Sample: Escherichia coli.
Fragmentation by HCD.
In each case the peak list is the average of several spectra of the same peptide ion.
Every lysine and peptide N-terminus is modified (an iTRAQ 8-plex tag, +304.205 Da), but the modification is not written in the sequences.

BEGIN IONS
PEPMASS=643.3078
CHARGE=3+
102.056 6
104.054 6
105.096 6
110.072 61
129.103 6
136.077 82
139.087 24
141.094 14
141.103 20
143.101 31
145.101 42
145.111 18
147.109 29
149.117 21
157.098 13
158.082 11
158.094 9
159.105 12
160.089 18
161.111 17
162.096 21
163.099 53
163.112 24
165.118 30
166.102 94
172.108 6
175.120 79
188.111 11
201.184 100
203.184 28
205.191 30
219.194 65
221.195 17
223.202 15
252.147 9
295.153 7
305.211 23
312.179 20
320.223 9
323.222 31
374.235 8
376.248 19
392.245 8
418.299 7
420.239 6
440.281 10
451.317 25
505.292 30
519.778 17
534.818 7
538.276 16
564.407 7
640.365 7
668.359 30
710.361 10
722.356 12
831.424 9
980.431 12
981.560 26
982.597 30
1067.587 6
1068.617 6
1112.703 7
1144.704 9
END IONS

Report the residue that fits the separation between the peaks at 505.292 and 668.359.
With a residue mass of 163.063, tyrosine (Y) matches the gap of 163.067.

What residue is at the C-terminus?
It is arginine (R).

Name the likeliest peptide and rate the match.
- AEYYASNDTAPEHR - 0.99

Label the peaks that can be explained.
102.056 [immonium E] | 110.072 [immonium H] | 136.077 [immonium Y] | 158.094 [y1-NH3] | 175.120 [y1] | 295.153 [y2-NH3] | 305.211 [tag ion] | 312.179 [y2] | 376.248 [b1] | 505.292 [b2] | 538.276 [y4] | 640.365 [a3] | 668.359 [b3] | 710.361 [y6] | 831.424 [b4]

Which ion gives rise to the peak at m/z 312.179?
The ion y2 gives the peak at m/z 312.179; it corresponds to the last 2 residues (HR), charge 1+.